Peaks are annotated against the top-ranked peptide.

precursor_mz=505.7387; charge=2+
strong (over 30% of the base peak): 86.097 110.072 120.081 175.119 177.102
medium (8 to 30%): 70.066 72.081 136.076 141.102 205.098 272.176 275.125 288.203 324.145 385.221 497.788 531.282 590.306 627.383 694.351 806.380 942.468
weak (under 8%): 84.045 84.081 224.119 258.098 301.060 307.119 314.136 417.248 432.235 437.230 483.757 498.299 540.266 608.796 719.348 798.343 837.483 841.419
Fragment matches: y1+ (175.119); y3+ (432.235); y5+ (590.306); y6+ (719.348); y7+ (806.380); b2+ (205.098); a2+ (177.102); imm(E-H2O) (84.045); imm(F) (120.081)
ID: GFSESAWAR (99%)
PTMs: none; Chemical formula: C45H63N13O14; Error: +1.1 ppm; From protein: Microtubule cross-linking factor 1 (Mtcl1, Q3UHU5); Species: Mus musculus; Precursor neutral mass: 1009.463 Da; Residues whose order the peaks leave open: G1-F2, S5-A6, W7-A8

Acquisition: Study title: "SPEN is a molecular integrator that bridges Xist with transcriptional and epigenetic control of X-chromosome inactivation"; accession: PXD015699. The material is from Mus musculus. Sample details: material: nuclear extract; extract: GFP-trap immunoprecipitate. Digested with trypsin. Note that the data were acquired on Q Exactive HF-X with HCD fragmentation.